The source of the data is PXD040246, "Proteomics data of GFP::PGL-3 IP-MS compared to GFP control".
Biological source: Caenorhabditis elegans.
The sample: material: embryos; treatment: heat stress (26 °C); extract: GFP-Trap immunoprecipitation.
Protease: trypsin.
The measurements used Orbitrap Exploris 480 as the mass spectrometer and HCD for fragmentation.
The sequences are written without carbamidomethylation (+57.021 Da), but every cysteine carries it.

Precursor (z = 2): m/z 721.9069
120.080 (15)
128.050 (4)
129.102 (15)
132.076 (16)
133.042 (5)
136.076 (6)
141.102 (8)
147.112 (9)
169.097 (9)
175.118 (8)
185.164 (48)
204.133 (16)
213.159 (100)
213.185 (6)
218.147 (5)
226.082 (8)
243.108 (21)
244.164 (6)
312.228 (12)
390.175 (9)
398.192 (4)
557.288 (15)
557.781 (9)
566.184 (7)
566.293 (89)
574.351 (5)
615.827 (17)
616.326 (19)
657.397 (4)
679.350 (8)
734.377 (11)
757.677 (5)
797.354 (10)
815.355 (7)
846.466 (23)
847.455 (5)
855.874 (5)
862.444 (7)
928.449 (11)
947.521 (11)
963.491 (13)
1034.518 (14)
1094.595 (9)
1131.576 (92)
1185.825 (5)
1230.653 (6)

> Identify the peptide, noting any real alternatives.
1. VIVPATQCGSLIGK: 99%

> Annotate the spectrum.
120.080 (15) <?>
128.050 (4) <?>
129.102 (15) <y1-H2O>
132.076 (16) <?>
133.042 (5) <imm(C(cam))>
136.076 (6) <?>
141.102 (8) <internal PA-CO>
147.112 (9) <y1>
169.097 (9) <internal PA>
175.118 (8) <?>
185.164 (48) <a2>
204.133 (16) <y2>
213.159 (100) <b2>
213.185 (6) <?>
218.147 (5) <?>
226.082 (8) <?>
243.108 (21) <?>
244.164 (6) <?>
312.228 (12) <b3>
390.175 (9) <?>
398.192 (4) <?>
557.288 (15) <y11-H2O 2+>
557.781 (9) <y11-NH3 2+>
566.184 (7) <?>
566.293 (89) <y11 2+>
574.351 (5) <y6>
615.827 (17) <y12 2+>
616.326 (19) <y12 2+ iso1>
657.397 (4) <?>
679.350 (8) <?>
734.377 (11) <y7>
757.677 (5) <?>
797.354 (10) <?>
815.355 (7) <?>
846.466 (23) <?>
847.455 (5) <?>
855.874 (5) <?>
862.444 (7) <y8>
928.449 (11) <?>
947.521 (11) <?>
963.491 (13) <y9>
1034.518 (14) <y10>
1094.595 (9) <?>
1131.576 (92) <y11>
1185.825 (5) <?>
1230.653 (6) <y12>

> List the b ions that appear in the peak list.
b2 and b3.